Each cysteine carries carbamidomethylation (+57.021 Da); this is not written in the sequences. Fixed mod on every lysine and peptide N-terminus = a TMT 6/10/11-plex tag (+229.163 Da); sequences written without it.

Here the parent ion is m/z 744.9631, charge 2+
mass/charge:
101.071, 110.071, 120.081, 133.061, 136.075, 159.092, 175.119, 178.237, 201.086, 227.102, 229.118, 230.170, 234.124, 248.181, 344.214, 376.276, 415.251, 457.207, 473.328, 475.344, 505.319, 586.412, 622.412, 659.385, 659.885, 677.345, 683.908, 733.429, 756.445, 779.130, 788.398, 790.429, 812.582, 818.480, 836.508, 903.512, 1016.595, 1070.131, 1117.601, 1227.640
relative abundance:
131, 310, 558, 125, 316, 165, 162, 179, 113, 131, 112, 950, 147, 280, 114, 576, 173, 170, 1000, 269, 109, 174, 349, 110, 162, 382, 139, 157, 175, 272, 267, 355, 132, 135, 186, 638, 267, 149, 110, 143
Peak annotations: 376.276: y(1), 473.328: y(2), 586.412: y(3), 812.582: y(5), 344.214: b(1), 415.251: b(2), 677.345: b(4), 790.429: b(5), 903.512: b(6), 1016.595: b(7), 229.118: internal DL, 120.081: immonium F, 230.170: cleaved tag
Candidate: NAFDLLLPK
Confidence: secure
Modified residues: only the fixed ones | Matched intensity: 52% | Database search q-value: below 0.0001 | From protein: Adenylosuccinate lyase (ADSL, A0ABI8ADP7) | Species: Felis catus | Order taken from the database: F3-D4

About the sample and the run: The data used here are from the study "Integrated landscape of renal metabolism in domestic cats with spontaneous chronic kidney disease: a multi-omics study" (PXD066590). Biological source: Felis catus. Sample details: material: kidney medulla. Enzyme: trypsin. Data acquired on Orbitrap Fusion Lumos.